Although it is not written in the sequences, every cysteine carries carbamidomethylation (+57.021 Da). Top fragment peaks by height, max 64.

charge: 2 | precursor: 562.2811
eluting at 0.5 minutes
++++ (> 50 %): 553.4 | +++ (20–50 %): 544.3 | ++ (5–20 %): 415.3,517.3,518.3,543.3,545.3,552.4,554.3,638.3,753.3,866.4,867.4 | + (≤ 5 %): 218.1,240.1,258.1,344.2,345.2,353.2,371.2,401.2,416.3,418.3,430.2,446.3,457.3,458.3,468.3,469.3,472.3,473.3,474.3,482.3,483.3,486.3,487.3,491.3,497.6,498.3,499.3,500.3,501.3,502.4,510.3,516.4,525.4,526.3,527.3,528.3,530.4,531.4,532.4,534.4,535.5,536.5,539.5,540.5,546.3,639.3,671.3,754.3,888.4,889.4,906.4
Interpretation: EKLDGYAEAK (confident)
Molecular formula: C49H78N12O18; Monoisotopic mass: 1122.5557 Da; Precursor error: -7.2 ppm
Ions assigned: 218.1 y2, 240.1 b2-H2O, 371.2 b3, 418.3 y4, 468.3 b4-H2O, 486.3 b4, 525.4 b5-H2O, 543.3 b5, 553.4 precursor-H2O++, 638.3 y6, 639.3 y6 isotope, 753.3 y7, 754.3 y7 isotope, 866.4 y8, 867.4 y8 isotope, 888.4 b8-H2O, 906.4 b8

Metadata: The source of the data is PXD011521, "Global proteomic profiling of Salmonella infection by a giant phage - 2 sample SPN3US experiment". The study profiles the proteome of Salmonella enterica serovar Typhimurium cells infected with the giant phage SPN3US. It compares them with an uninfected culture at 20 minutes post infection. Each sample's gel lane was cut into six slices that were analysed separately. The enzyme used for digestion was trypsin. Acquisition was done on LTQ Orbitrap Velos. Fragment masses are of low resolution, good to about 0.5 m/z.